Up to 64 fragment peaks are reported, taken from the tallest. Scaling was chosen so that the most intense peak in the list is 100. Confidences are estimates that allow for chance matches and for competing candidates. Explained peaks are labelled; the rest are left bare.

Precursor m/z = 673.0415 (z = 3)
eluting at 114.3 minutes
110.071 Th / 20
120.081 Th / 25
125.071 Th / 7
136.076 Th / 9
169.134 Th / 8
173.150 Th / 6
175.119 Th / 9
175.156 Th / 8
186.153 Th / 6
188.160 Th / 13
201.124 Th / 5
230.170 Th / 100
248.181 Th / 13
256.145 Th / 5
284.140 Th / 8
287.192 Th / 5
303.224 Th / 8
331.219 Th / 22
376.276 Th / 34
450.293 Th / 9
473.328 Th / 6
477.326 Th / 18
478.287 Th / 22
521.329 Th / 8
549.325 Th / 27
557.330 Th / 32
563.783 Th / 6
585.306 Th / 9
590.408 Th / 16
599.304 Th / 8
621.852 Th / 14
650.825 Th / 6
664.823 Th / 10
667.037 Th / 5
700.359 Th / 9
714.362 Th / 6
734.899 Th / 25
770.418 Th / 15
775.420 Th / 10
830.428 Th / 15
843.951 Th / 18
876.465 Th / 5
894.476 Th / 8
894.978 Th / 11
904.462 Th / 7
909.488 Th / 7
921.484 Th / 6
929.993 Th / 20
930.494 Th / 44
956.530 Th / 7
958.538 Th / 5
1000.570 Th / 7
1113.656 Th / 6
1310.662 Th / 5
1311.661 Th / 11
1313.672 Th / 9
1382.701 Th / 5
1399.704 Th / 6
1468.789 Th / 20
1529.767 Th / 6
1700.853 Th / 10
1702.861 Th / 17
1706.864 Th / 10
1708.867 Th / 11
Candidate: unassigned
Neutral mass: 2016.103 Da

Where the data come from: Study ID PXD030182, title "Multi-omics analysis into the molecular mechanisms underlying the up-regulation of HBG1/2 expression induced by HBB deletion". The sample under study is from Homo sapiens. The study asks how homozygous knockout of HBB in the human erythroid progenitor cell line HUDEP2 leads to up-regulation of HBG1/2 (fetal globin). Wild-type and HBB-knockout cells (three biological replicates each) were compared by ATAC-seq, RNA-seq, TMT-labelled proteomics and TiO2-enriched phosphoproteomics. Experimental condition: strain: HUDEP2; material: cells; mixed conditions: wild type and HBB knockout. Protein cleavage by trypsin. The fragmentation method was HCD, and the measurements were made on LTQ Orbitrap.